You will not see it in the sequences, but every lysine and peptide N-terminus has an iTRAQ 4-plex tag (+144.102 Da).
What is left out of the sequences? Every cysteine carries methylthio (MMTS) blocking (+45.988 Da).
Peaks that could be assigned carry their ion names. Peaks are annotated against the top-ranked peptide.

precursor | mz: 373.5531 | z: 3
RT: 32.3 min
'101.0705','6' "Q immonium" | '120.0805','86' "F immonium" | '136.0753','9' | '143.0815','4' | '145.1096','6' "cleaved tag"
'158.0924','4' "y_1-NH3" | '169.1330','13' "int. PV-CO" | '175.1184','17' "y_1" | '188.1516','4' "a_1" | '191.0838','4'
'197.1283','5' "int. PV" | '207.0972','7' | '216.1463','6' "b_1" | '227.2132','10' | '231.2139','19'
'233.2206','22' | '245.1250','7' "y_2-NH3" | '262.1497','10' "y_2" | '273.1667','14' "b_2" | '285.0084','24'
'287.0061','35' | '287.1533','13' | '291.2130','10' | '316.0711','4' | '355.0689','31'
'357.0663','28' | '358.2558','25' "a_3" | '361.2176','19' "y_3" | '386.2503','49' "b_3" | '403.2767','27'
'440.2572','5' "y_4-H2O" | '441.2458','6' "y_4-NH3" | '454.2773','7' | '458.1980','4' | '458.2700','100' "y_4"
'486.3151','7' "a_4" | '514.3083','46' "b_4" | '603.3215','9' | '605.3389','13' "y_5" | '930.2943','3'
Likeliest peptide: AGLQFPVSR
Reliability: very high
Monoisotopic mass: 1117.6366 Da | Precursor error: +0.8 ppm | Bond coverage: 8 of 8 | Precursor neutral mass: 1117.637 Da

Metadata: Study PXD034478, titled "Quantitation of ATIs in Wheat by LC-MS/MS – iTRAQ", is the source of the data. Organisms in this study: Triticum aestivum and Triticum turgidum subsp. durum. The sample: material: wholemeal flour (grain); extract: total extractable protein (50% 1-propanol, Tris-HCl, DTT), tryptic peptides; itraq mix: control cultivar (114, 116) and ATI-silenced line (115, 117). The protein sample was treated with trypsin for digestion. Note that the instrument was Q Exactive HF.